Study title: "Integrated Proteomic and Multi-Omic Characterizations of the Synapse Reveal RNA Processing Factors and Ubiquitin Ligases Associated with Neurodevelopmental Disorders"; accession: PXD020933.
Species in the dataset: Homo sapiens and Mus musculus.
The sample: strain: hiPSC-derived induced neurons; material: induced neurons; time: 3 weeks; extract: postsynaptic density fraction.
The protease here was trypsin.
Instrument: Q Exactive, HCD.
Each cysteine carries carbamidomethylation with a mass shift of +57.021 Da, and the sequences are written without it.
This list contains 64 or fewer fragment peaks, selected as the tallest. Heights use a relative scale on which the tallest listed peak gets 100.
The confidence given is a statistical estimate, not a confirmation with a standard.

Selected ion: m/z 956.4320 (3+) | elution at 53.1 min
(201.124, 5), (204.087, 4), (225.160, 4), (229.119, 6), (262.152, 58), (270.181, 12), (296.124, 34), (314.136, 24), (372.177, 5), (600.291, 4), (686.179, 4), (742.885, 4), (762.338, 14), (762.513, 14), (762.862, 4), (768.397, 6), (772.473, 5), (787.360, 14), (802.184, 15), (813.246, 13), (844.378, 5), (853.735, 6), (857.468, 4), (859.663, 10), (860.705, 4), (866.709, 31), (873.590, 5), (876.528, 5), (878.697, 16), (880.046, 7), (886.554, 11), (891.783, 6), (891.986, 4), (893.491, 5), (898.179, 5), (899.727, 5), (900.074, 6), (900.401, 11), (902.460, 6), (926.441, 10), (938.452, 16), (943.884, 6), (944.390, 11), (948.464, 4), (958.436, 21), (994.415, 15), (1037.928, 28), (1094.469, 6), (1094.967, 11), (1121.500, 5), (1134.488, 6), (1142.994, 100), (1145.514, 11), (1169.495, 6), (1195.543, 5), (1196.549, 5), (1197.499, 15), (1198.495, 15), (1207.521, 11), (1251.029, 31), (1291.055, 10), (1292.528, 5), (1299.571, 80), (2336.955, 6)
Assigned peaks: {"y2": 262.152, "y10": 1195.543, "y16++": 943.884, "y17++": 994.415, "y18++": 1037.928, "y19++": 1094.469, "y20++": 1142.994, "y21++": 1207.521, "y22++": 1251.029, "y23++": 1299.571, "y23+++": 866.709, "y24+++": 899.727, "b3": 270.181, "y20-NH3++": 1134.488, "y21-H2O++": 1198.495, "y23-NH3++": 1291.055, "internal LS": 201.124, "internal PSE-H2O": 296.124, "internal PSE": 314.136, "y16++ isotope": 944.390, "y19++ isotope": 1094.967, "y10 isotope": 1196.549}
Top hit: GLVPSEPLSTCSDDVDRCSNISTDSR
ID confidence: 90%
Chemical formula: C113H187N35O48S2
Mass error: +1.1 ppm
Explained intensity: 61%
Backbone bonds with an ion: 11 of 25
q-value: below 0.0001
Protein match: Isoform 12 of Sorbin and SH3 domain-containing protein 1 (SORBS1, Q9BX66-12)
Measured neutral mass: 2866.274 Da
Order not shown by the fragments: G1-L2, C11-D16, R17-D24, S25-R26